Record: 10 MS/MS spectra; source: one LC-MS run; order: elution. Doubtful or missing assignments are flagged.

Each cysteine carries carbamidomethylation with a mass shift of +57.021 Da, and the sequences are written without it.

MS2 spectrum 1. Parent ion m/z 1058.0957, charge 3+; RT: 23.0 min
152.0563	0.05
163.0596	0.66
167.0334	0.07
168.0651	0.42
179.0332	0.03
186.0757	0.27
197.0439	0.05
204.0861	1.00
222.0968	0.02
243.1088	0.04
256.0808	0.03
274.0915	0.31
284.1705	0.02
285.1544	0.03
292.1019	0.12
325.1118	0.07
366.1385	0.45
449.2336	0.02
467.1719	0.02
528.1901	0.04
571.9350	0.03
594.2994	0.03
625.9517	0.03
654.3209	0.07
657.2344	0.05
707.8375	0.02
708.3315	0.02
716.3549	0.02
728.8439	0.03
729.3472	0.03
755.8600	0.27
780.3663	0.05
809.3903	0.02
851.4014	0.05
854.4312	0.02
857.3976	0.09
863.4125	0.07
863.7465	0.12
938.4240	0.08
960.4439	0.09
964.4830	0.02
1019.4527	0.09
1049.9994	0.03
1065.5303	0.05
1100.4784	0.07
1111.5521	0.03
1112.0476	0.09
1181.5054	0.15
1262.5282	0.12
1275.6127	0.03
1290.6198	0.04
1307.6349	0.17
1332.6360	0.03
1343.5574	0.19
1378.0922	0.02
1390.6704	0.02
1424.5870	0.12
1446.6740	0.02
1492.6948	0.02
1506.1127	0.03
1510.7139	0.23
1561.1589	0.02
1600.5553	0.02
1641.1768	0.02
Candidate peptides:
- NQTLAGEYFHK, glycosylated (about 1865 Da of glycan, composition uncertain) (prob. 0.90)
Assignments: 168.0651 -> HexNAc-2H2O; 186.0757 -> HexNAc-H2O; 204.0861 -> HexNAc; 243.1088 -> b2; 284.1705 -> y2; 366.1385 -> HexHexNAc; 528.1901 -> Hex2HexNAc; 571.9350 -> Y2+++; 594.2994 -> y4; 625.9517 -> Y3+++; 654.3209 -> Y0++; 755.8600 -> Y1++; 780.3663 -> y6; 851.4014 -> y7; 857.3976 -> Y2++; 938.4240 -> Y3++; 964.4830 -> y8; 1019.4527 -> Y4++; 1065.5303 -> y9; 1100.4784 -> Y5++; 1307.6349 -> Y0; 1510.7139 -> Y1

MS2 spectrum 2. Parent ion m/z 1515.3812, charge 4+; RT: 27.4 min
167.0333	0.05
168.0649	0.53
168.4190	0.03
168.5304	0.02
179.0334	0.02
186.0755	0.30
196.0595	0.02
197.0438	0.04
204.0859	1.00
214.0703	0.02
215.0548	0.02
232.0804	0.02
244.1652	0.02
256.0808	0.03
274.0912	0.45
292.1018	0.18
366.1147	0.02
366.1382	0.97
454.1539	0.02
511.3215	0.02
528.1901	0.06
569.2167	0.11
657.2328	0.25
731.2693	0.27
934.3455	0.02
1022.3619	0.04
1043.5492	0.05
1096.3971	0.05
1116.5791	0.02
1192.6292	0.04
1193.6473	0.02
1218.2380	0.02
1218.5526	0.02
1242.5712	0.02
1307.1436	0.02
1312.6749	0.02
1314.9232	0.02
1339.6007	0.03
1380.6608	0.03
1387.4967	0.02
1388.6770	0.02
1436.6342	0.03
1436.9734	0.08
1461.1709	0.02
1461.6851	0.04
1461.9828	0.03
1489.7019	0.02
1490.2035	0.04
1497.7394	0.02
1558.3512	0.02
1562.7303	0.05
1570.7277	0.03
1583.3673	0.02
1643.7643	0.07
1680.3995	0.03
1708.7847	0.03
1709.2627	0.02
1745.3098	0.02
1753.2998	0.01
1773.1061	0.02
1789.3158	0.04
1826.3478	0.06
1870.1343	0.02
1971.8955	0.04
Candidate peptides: unidentified

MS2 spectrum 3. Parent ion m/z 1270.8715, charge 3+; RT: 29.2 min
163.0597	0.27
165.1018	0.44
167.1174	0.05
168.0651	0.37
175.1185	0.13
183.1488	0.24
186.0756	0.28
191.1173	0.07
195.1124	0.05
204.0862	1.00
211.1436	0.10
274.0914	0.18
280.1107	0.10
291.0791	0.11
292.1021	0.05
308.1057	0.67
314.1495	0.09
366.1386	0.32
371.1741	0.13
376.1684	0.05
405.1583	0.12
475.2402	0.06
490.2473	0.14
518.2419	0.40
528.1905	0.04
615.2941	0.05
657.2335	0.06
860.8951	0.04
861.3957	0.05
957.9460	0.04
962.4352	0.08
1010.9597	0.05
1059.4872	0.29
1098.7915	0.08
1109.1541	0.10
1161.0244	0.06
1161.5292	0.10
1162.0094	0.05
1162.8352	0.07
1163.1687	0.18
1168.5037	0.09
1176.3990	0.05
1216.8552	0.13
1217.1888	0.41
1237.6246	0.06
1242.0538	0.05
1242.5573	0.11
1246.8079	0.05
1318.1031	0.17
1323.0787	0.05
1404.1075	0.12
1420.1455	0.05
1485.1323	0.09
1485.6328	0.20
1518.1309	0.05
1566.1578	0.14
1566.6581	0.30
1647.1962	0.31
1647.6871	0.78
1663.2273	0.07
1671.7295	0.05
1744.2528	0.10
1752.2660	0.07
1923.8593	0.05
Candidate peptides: unknown

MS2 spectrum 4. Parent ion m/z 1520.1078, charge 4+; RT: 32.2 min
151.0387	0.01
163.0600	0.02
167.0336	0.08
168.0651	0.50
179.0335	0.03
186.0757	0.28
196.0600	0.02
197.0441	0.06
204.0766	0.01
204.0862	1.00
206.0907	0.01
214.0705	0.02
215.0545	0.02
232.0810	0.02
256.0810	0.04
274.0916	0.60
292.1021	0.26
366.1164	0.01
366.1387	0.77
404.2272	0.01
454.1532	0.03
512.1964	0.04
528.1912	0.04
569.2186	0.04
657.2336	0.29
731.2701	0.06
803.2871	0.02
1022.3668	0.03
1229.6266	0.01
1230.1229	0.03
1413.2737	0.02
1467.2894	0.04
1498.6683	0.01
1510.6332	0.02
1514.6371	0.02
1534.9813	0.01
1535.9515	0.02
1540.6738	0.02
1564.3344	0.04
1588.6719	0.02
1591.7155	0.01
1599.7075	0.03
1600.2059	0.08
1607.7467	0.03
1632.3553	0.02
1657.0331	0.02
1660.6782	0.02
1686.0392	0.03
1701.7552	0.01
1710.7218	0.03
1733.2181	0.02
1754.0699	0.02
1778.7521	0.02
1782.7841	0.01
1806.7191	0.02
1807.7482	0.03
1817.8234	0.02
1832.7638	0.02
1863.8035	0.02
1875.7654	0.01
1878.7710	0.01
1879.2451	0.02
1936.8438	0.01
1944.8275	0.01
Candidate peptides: unknown

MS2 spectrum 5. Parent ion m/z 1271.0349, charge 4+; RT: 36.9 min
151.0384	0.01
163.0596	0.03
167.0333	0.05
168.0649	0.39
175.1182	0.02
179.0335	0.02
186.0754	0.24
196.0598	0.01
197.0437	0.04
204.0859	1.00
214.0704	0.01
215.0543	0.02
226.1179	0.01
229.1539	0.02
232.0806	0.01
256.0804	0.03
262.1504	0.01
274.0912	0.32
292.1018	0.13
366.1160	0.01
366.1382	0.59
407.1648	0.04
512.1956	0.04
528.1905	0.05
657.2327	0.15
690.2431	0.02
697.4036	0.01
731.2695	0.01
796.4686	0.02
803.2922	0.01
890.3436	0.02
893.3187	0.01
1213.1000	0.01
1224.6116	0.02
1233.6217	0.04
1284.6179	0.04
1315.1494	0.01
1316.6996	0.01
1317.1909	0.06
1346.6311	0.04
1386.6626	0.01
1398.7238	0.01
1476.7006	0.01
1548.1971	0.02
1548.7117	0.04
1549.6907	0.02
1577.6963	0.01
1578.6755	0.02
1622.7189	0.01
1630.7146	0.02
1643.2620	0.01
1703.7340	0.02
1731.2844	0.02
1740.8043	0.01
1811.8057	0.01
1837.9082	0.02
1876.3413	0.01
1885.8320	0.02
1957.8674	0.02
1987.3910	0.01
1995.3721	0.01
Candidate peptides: unidentified

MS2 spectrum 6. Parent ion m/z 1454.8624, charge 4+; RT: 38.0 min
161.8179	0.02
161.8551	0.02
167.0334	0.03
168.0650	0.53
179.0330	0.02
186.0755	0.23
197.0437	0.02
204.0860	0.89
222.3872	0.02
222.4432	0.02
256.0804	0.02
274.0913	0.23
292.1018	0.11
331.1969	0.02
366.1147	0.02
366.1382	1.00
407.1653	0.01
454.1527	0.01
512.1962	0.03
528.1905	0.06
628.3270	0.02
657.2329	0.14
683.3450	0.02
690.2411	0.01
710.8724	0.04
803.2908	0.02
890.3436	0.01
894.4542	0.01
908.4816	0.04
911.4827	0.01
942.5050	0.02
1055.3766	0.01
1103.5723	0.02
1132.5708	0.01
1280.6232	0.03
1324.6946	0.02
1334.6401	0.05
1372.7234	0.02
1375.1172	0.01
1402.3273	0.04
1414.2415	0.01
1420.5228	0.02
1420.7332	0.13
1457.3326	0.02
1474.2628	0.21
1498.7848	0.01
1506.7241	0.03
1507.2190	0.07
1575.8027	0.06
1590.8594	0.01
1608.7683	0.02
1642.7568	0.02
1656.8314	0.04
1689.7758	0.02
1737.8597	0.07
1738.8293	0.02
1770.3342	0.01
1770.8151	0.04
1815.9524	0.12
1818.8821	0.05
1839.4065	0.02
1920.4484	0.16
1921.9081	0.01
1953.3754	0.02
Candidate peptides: not identified

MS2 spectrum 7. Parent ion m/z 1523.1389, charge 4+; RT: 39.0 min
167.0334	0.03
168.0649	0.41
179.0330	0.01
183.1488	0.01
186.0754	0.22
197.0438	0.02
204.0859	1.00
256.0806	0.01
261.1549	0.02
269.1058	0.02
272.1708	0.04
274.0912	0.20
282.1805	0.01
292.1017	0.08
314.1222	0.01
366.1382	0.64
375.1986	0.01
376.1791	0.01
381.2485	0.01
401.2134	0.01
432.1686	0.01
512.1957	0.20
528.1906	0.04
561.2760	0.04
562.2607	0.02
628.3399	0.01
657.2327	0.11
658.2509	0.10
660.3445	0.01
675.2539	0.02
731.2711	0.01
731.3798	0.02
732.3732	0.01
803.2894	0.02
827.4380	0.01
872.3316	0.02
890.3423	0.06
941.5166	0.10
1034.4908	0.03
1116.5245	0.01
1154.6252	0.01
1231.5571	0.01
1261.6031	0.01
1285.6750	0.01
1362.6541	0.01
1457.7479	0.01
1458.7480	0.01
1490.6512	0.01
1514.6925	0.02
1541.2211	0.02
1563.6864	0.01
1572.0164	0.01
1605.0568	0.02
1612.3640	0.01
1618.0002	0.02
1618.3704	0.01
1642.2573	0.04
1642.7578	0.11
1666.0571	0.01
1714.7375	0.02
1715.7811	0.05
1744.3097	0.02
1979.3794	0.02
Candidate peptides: not identified

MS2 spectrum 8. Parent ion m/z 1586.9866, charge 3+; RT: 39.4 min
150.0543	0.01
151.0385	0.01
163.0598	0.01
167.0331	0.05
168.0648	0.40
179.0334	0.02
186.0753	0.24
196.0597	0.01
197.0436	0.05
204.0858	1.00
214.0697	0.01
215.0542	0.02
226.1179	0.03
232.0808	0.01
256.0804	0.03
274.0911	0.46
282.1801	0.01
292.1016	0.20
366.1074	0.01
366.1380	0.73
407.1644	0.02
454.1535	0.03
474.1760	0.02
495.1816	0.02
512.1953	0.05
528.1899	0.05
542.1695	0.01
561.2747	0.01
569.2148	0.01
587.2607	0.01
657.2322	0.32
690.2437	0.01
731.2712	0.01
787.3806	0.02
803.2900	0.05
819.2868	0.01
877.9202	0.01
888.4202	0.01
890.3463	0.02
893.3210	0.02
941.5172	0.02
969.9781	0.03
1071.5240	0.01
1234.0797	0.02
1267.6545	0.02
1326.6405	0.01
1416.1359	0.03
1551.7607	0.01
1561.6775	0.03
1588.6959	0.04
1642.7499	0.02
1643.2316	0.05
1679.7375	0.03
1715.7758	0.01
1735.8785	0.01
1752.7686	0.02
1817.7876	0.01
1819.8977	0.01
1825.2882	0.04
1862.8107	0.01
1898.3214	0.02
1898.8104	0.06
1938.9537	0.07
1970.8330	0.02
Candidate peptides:
- ALPQPQNVTSLLGCTH with an N-glycan of about 3023 Da, composition not settled (prob. 0.90)
Assignments: 168.0648 -> HexNAc-2H2O; 186.0753 -> HexNAc-H2O; 204.0858 -> HexNAc; 226.1179 -> internal PQ; 274.0911 -> NeuAc-H2O; 282.1801 -> b3; 292.1016 -> NeuAc; 366.1380 -> HexHexNAc; 474.1760 -> y4; 528.1899 -> Hex2HexNAc; 587.2607 -> y5; 657.2322 -> HexHexNAcNeuAc; 787.3806 -> y7; 888.4202 -> y8; 969.9781 -> Y1++; 1071.5240 -> Y2++; 1326.6405 -> y12; 1551.7607 -> y14; 1735.8785 -> Y0; 1938.9537 -> Y1

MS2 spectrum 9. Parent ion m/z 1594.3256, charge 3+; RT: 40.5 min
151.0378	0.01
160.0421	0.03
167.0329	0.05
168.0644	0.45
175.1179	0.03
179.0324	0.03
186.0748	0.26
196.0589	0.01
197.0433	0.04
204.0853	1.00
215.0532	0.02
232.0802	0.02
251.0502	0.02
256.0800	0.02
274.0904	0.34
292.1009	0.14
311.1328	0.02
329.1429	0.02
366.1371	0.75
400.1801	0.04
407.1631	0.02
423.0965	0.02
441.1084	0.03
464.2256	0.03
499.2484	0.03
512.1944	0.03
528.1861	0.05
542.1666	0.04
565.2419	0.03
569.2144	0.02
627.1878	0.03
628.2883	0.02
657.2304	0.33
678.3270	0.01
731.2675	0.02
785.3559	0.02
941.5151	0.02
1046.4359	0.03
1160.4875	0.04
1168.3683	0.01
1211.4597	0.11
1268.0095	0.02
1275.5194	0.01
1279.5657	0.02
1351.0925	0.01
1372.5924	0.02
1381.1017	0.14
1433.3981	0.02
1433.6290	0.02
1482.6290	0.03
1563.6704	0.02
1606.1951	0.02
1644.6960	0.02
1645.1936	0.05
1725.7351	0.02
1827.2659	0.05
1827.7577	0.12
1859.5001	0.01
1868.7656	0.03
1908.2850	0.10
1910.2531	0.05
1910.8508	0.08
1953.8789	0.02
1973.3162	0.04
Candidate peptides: unidentified

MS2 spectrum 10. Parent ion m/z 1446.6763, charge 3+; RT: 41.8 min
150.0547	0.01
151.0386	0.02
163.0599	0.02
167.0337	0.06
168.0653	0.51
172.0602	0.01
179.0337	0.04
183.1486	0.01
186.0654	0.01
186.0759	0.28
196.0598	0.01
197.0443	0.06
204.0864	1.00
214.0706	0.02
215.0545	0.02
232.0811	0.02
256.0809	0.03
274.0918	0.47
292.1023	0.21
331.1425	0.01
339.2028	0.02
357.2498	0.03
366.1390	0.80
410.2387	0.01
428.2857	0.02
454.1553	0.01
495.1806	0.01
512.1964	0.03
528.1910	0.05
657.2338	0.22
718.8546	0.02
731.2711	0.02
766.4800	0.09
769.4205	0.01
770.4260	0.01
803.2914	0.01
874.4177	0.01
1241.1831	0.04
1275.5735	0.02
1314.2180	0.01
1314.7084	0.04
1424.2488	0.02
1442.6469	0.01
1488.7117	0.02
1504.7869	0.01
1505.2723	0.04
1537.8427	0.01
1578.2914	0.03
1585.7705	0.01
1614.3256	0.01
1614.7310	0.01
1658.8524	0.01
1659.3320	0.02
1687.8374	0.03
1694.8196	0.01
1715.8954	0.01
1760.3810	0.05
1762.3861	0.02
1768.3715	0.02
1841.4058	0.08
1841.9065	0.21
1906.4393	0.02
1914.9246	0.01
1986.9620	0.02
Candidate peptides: no peptide assigned

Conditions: Digestion: trypsin. The spectra were recorded with HCD fragmentation.